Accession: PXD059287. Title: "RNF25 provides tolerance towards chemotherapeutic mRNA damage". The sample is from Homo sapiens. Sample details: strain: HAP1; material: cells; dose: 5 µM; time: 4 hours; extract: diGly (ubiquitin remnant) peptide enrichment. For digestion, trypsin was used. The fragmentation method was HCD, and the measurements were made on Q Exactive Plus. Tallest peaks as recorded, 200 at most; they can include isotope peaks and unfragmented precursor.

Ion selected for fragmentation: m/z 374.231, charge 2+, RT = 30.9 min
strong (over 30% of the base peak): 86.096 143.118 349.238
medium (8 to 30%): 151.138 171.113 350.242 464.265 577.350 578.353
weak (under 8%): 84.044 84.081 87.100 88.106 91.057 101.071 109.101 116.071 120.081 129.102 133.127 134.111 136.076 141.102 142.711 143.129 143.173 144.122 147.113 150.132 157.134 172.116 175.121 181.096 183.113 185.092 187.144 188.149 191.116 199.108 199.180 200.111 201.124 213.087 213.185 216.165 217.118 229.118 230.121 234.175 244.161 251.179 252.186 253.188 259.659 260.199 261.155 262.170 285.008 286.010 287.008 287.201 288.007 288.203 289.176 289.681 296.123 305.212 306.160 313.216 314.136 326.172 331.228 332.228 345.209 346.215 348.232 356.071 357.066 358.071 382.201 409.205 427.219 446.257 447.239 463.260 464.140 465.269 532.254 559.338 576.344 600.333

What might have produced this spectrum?
GIIDPTK[Label:2H(4)]
Probability correct: 0.99
Alternatives: -

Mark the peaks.
151.138 (y1 +K[Label:2H(4)]) | 252.186 (y2 +T) | 349.238 (y3 +P) | 464.265 (y4 +D) | 577.350 (y5 +I) | 289.176 (y5^2) | 171.113 (b2 +GI) | 133.127 (y1-18) | 134.111 (y1-17) | 234.175 (y2-18) | 331.228 (y3-18) | 446.257 (y4-18) | 447.239 (y4-17) | 559.338 (y5-18) | 143.118 (a2) | 181.096 (int. PT-18) | 185.092 (int. DP-28) | 199.108 (int. PT) | 201.124 (int. ID-28) | 213.087 (int. DP) | 229.118 (int. ID) | 296.123 (int. DPT-18) | 314.136 (int. DPT) | 326.172 (int. IDP) | 427.219 (int. IDPT) | 86.096 (imm L/I) | 87.100 (imm L/I+i) | 144.122 (a2+i) | 172.116 (b2+i) | 200.111 (int. PT+i) | 230.121 (int. ID+i) | 253.188 (y2+i) | 332.228 (y3-18+i) | 350.242 (y3+i) | 465.269 (y4+i) | 578.353 (y5+i)

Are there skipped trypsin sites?
Zero missed sites.

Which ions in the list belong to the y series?
y1, y2, y3, y4 and y5.

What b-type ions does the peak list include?
b2.

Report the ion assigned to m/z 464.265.
m/z 464.265 is y4: the last 4 residues (DPTK), charge 1+.